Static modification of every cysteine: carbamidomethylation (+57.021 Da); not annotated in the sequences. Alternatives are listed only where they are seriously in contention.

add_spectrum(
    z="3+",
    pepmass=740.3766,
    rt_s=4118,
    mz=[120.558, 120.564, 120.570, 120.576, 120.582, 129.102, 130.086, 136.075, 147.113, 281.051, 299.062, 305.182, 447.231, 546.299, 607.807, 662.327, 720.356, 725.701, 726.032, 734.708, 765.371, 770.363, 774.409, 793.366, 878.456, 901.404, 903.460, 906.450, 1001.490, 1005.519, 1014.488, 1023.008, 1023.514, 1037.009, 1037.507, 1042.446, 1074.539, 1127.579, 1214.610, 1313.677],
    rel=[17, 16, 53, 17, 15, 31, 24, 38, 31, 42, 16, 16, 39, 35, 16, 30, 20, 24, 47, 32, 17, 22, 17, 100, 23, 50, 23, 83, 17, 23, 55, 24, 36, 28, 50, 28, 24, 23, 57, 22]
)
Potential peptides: {"GVRDYAMIVSLLMNEVTSAK, carrying a sodium ion in place of a proton (+21.982 Da) at an undetermined site": 0.90}
Measured neutral mass: 2218.108 Da
Annotation: 129.10: a(2); 130.09: y(1)-NH3; 136.08: immonium Y; 147.11: y(1); 305.18: y(3); 607.81: y(11) 2+; 662.33: b(6); 734.71: precursor-NH3 3+; 765.37: a(7); 770.36: y(7); 793.37: b(7); 878.46: a(8); 901.40: y(8); 906.45: b(8); 1001.49: b(18) 2+; 1005.52: b(9); 1014.49: y(9); 1023.01: y(18)-H2O 2+; 1023.51: y(18)-H2O 2+ 13C; 1037.01: b(19) 2+; 1037.51: b(19) 2+ 13C; 1074.54: b(10)-H2O; 1127.58: y(10); 1214.61: y(11); 1313.68: y(12)

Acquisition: The sample was prepared from Caenorhabditis elegans. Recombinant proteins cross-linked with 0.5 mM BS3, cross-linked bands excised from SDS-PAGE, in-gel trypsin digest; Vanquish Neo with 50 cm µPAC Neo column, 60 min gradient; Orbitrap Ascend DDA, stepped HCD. Sample conditions: treatment: BS3 cross-linking; dose: 0.5 mM BS3; extract: in-gel trypsin digest of cross-linked bands. Proteins were digested with trypsin. Mass spectrometer: Orbitrap Ascend.